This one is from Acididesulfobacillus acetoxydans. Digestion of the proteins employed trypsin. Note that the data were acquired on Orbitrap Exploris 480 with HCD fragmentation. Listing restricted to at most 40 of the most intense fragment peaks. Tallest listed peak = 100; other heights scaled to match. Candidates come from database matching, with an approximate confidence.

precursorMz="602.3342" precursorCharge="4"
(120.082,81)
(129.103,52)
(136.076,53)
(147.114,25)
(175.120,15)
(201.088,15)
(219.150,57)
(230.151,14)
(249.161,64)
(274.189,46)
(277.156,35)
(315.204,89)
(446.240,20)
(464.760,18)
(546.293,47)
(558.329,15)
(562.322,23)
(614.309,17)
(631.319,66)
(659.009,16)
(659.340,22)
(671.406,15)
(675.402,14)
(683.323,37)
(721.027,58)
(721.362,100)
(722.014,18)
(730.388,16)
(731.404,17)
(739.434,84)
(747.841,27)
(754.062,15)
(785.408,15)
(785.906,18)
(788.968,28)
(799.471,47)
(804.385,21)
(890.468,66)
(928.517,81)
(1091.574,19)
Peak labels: 175.120 y1, 274.189 y2, 446.240 y4, 631.319 y6, 730.388 y7, 136.076 imm(Y)
Possible sequences: {"GGTYPEHVVIDKPVALVGQGDVR": 0.60}
Precursor neutral mass: 2405.308 Da